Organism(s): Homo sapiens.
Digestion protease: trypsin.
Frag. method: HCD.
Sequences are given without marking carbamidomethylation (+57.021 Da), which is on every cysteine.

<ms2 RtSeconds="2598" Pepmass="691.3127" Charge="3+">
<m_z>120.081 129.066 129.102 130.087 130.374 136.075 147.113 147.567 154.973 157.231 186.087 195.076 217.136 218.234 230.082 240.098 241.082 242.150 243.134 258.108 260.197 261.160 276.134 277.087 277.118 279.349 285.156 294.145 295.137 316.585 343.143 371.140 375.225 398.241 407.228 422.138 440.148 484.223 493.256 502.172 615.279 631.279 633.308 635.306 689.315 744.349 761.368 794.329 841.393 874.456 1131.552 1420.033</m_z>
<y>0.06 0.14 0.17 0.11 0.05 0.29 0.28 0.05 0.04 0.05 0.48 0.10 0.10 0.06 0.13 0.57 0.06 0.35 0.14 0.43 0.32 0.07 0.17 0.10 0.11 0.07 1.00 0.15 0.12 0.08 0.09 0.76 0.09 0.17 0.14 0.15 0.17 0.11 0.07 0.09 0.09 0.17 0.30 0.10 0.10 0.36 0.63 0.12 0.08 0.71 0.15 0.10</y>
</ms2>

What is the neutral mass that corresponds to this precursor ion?
Neutral mass: 2070.916 Da; formula: (m/z − 1.00728) × 3.

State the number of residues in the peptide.
16 residues.

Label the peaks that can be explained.
| m/z | ion |
|---|---|
| 147.113 | y1 +K |
| 260.197 | y2 +L |
| 375.225 | y3 +D |
| 633.308 | y5 +EE |
| 761.368 | y6 +Q |
| 874.456 | y7 +L |
| 1131.552 | y9 +EQ |
| 258.108 | b2 +EQ |
| 631.279 | b5 +MLE |
| 129.102 | y1-H2O |
| 130.087 | y1-NH3 |
| 240.098 | b2-H2O |
| 241.082 | b2-NH3 |
| 371.140 | b3-H2O |
| 484.223 | b4-H2O |
| 242.150 | internal-QL |
| 243.134 | internal-LE |
| 277.087 | internal-M[+15.9949]E |
| 422.138 | internal-EYM[+15.9949]-H2O |
| 440.148 | internal-EYM[+15.9949] |
| 136.075 | Y immonium |

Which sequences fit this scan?
EQMLEYM[+15.9949]EQLQEEDLK
Match confidence: very strong
Other possibilities: none